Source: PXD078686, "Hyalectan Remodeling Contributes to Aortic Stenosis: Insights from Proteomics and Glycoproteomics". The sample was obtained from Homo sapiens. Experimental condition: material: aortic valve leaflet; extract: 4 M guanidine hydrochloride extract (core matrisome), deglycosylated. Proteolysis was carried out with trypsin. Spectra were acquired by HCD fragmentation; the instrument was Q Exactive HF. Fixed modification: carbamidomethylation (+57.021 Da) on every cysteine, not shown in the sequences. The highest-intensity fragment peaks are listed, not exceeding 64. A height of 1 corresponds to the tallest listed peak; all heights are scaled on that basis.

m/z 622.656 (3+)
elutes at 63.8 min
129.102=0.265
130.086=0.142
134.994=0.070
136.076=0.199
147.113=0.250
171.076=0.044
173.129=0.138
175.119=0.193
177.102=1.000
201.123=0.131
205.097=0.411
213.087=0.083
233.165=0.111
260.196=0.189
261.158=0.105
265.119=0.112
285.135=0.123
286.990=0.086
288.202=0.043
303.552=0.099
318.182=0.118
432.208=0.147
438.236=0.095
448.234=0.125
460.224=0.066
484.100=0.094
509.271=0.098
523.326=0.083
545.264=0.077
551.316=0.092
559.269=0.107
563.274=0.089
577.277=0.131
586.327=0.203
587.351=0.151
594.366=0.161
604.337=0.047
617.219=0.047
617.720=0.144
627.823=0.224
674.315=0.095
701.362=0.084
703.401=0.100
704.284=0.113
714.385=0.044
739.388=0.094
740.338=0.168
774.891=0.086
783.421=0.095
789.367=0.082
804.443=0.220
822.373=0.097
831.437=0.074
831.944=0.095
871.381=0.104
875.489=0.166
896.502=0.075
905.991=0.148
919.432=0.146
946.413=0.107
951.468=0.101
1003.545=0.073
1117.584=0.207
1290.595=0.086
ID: GFLFFHNQATSNEIIK
How sure: confident, 99%
Intensity explained: 49%
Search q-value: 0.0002
Stretches of unproven order: G1-F2, S11-I14
Fragment ions:
mz,ion
177.102,a2
205.097,b2
129.102,y1-18
147.113,y1
627.823,y11(2+)
804.443,y7
1117.584,y10
260.196,y2
875.489,y8
432.208,b7(2+)
130.086,y1-17
285.135,internal-FH
318.182,b3
233.165,internal-FL-28
261.158,internal-FL
703.401,y6
674.315,b12-17(2+)
831.944,y14(2+) 13C
774.891,y13(2+)
701.362,y12(2+)
831.437,y14(2+)
1003.545,y9